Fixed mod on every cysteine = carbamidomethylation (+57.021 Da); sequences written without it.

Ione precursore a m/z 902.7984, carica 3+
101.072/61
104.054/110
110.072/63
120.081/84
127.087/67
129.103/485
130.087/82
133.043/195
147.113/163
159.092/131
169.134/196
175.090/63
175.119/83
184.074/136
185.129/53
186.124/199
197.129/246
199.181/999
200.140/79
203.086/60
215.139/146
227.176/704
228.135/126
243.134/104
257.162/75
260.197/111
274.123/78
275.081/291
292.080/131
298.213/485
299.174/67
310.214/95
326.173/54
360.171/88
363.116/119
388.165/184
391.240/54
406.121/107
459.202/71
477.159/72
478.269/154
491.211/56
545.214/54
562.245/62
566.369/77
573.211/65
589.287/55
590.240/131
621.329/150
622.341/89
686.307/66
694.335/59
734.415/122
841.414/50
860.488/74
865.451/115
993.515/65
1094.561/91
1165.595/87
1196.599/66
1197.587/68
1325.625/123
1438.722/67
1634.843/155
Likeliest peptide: IIAMCNIAGKPVICATQMLE(me)SMIK
Confidence: highly likely, 90%
Modified residues: methylation on E20
Formula: C116H204N30O33S5
Theoretical neutral mass: 2705.3811 Da
Bonds covered: 16 of 23
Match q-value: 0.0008
Protein: Pyruvate kinase (ace-8, Q7RVA8)
Location: 296-319
Taxon: Neurospora crassa
Assignments: 101.07 is imm(Q), 104.05 is imm(M), 129.10 is y(1)-H2O+, 130.09 is y(1)-NH3+, 133.04 is imm(C(cam)), 147.11 is y(1)+, 169.13 is PV-CO internal, 175.09 is AM-CO internal, 185.13 is IA internal, 186.12 is GK internal, 197.13 is PV internal, 199.18 is a(2)+, 200.14 is NI-CO internal, 203.09 is AM internal, 227.18 is b(2)+, 228.14 is NI internal, 257.16 is AGK internal, 260.20 is y(2)+, 274.12 is IC internal, 275.08 is CN internal, 292.08 is MC internal, 298.21 is b(3)+, 299.17 is NIA internal, 310.21 is PVI internal, 363.12 is AMC internal, 388.17 is CNI internal, 391.24 is y(3)+, 406.12 is MCN internal, 459.20 is CNIA internal, 477.16 is AMCN internal, 478.27 is y(4)+, 589.29 is b(5)+, 621.33 is y(5)+, 686.31 is b(6)-NH3+, 734.42 is y(6)+, 865.45 is y(7)+, 993.52 is y(8)+, 1094.56 is y(9)+, 1165.60 is y(10)+, 1196.60 is y(21)-NH3++, 1325.63 is y(11)+, 1438.72 is y(12)+, 1634.84 is y(14)+

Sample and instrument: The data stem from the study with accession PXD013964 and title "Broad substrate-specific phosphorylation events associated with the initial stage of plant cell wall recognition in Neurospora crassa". The sample analysed here came from Neurospora crassa. Conditions of this sample: strain: FGSC 2489; genotype: wild type; medium: Vogel's salts, pre-grown on 2% sucrose; treatment: cellobiose; dose: 0.5%; time: 2 minute. For digestion, trypsin was used. Spectra were acquired on Q Exactive.